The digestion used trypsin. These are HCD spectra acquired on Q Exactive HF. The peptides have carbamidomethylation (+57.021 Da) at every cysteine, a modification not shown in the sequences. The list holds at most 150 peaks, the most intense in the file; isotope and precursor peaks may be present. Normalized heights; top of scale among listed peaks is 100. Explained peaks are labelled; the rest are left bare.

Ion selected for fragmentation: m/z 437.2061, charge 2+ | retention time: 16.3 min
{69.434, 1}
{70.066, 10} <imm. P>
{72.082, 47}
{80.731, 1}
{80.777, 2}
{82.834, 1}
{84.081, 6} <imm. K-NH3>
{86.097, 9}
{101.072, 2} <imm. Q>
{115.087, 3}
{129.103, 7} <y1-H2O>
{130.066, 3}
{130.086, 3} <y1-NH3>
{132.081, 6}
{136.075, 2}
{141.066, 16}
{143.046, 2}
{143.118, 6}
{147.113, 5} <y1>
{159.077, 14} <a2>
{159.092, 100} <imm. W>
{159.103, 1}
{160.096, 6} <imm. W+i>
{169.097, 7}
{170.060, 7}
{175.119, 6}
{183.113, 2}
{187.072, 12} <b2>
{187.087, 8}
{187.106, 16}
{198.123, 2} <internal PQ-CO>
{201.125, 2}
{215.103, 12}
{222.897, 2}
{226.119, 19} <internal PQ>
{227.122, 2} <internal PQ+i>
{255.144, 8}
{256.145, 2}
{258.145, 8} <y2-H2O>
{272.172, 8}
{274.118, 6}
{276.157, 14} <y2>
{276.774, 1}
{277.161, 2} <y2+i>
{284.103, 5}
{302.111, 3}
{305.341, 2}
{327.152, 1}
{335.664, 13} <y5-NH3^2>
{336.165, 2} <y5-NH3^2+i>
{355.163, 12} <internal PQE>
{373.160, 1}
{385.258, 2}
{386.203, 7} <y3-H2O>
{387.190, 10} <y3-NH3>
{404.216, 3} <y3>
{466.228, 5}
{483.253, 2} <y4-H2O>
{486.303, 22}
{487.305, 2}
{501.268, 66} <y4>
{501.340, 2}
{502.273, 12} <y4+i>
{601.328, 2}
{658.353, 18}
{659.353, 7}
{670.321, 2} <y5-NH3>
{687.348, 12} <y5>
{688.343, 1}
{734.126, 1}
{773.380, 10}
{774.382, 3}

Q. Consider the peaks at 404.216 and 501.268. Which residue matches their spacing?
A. The gap is 97.052, which matches proline (P), residue mass 97.053.

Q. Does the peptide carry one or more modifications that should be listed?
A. Negative.

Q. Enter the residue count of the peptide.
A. The peptide is 7 residues long.

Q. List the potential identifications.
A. ADWPQEK
Estimated confidence: probable
Not ruled out: nothing close
Probable co-eluting peptide: VDGDTLPR (2+, m/z 436.73): y1 175.119, b2 215.103, y2 272.172, y3 385.258, y4 486.303, y5 601.328, y6 658.353, y7 773.380